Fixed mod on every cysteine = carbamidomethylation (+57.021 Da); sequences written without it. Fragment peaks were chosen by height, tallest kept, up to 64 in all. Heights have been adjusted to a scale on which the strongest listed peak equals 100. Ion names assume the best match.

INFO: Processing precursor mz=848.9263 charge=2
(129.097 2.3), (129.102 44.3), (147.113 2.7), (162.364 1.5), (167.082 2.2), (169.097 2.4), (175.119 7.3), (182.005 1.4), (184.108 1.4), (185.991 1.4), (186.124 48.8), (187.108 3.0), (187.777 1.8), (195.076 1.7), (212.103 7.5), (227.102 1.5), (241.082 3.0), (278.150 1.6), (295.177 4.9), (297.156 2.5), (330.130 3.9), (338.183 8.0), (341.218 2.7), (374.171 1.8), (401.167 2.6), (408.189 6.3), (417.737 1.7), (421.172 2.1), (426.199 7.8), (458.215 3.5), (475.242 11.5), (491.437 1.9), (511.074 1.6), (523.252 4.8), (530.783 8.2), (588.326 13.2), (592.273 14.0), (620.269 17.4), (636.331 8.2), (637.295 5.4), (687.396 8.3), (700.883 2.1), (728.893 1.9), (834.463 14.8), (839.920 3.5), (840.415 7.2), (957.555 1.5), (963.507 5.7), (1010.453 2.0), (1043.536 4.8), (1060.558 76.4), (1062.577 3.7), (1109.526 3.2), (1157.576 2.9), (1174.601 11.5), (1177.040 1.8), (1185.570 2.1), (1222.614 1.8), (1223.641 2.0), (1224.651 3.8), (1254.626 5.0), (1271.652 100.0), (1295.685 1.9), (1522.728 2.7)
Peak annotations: y1 175.119, y2 338.183, y3 475.242, y4 588.326, y5 687.396, y6 834.463, y7 963.507, y8 1060.558, y8++ 530.783, y9 1174.601, y10 1271.652, y10++ 636.331, y12++ 728.893, b2 241.082, b4 426.199, b5 523.252, b6 637.295, b9 1010.453, b10 1109.526, b11 1222.614, b13 1522.728, y3-NH3 458.215, y8-NH3 1043.536, y9-NH3 1157.576, y10-NH3 1254.626, b4-H2O 408.189, b6-NH3 620.269, precursor-H2O++ 839.920, precursor-NH3++ 840.415, internal-PN-CO 184.108, internal-GK 186.124, internal-PN 212.103, internal-PE 227.102, internal-PEF 374.171
First choice: (-17.03)-QEGKPNPEFVLHYR
Estimated confidence: 99%
Modifications: cyclisation to pyroglutamate on the N-terminus | Molecular formula: C78H113N21O22 | Precursor error: +0.7 ppm | Backbone bonds with an ion: 11 of 13 | Neutral mass: 1695.838 Da

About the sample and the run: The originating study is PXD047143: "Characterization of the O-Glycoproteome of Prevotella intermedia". organism=Prevotella intermedia ATCC 25611 = DSM 20706. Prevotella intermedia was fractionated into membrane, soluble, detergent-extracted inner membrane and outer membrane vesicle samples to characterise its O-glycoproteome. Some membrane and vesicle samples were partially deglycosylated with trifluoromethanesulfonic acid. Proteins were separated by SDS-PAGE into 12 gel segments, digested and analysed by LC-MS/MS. Sample details: strain: ATCC 25611. Cleavage enzyme: trypsin. Acquired on Orbitrap Fusion Lumos.